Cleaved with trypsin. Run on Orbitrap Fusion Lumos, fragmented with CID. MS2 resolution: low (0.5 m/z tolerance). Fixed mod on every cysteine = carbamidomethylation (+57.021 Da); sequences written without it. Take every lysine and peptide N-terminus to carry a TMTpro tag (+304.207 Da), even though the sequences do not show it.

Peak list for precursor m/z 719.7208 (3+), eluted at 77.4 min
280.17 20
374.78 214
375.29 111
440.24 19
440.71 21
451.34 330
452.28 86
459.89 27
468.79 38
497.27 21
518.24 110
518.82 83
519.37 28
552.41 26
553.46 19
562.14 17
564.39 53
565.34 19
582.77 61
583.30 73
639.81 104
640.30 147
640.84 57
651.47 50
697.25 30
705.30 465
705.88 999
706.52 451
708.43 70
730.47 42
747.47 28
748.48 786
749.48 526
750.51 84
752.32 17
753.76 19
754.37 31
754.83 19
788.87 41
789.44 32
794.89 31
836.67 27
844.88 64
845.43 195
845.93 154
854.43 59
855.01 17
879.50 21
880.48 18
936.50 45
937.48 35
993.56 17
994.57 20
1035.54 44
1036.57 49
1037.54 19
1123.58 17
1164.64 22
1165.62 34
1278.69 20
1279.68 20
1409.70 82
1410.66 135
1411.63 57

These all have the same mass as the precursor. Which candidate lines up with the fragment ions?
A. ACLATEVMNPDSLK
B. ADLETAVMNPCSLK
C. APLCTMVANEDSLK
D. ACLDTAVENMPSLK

Choice D, ACLDTAVENMPSLK.

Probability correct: 99%
Peak annotations:
748.48  y4+
705.30  b10++
451.34  y1+
374.78  y4++
640.30  b9++
518.24  b2-H2O+ or b7++
452.28  y1+ iso1
1409.70  b10+
582.77  b8++
564.39  y2+
651.47  y3+
936.50  b6+
1035.54  b7+
730.47  y4-H2O+
1164.64  b8+
879.50  y5+
497.27  y6++
1279.68  b9+ iso1
1278.69  b9+
565.34  y2+ iso1
993.56  y6+